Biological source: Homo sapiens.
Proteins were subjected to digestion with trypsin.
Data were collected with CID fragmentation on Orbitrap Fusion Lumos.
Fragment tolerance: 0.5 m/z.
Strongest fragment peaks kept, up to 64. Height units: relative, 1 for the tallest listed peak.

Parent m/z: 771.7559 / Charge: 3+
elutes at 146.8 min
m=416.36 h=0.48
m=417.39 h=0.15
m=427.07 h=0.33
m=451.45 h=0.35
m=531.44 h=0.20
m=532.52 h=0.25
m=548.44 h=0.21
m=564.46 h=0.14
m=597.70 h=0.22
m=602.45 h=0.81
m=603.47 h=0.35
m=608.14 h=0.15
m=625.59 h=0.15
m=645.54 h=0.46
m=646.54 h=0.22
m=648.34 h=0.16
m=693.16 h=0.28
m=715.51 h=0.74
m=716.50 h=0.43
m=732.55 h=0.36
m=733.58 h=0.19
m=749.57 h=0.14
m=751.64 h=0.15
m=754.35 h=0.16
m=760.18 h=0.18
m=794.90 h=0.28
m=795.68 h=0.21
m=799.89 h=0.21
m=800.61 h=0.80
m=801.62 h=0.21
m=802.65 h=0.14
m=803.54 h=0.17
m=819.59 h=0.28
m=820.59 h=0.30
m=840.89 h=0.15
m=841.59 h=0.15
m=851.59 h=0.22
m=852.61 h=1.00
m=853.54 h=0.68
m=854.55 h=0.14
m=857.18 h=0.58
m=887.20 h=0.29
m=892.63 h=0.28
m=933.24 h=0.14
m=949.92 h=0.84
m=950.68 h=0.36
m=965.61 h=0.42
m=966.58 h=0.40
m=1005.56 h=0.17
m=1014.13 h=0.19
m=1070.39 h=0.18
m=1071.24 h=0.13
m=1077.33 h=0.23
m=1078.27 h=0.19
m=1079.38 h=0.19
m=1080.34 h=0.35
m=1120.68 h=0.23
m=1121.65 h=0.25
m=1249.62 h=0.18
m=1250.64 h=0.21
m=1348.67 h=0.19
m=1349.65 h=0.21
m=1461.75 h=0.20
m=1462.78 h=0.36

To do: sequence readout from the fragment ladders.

The neutral mass of the precursor (m/z 771.7559, 3+) is 2312.246 Da.

Stepping through the y ions from the C-terminus, beginning from water plus a proton (19.018):
y(n) 416.36: +397.34 = an unassigned stretch
y(n) 531.44: +115.08 = D
y(n) 602.45: +71.01 = A
y(n) 715.51: +113.06 = L/I
y(n) 852.61: +137.10 = H
y(n) 965.61: +113.00 = L/I
From the final y ion to the whole peptide (MH+): 1347.64 = an unassigned stretch

b series read N-terminus first; origin at a proton (1.007):
b2 532.52: +531.51 = perhaps A + R, or L/I + N, or Q + V, after taking off the terminal +304.21 (order unknown)
b3 645.54: +113.02 = L/I
b4 732.55: +87.01 = S
b5 819.59: +87.04 = S
b6 1005.56: +185.97 = W
b7 1120.68: +115.12 = D
b8 1249.62: +128.94 = E
b9 1348.67: +99.05 = V
b10 1461.75: +113.08 = L/I

Putting the steps together: {531.51}LSSWDEVLHLAD{397.34}. This is not a full sequence. Any L could be I.

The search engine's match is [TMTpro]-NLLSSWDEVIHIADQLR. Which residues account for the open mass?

The gap of 531.51 is [TMTpro]-NL, calculated 531.334.
The gap of 397.34 is QLR, calculated 397.244.
The whole peptide comes to 2312.245 Da, against 2312.246 measured.

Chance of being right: 0.99
Fragment matches:
852.61: y7
949.92: b14^2
602.45: y5
715.51: y6
853.54: y7 iso1
416.36: y3
645.54: b3
716.50: y6 iso1
965.61: y8
732.55: b4
603.47: y5 iso1
427.07: y7^2
819.59: b5
532.52: b2
1120.68: b7
646.54: b3 iso1
597.70: y10^2
799.89: b11^2
1461.75: b10
531.44: y4
733.58: b4 iso1
1348.67: b9
1070.39: b16^2
1249.62: b8
1005.56: b6
417.39: y3 iso1
625.59: b8^2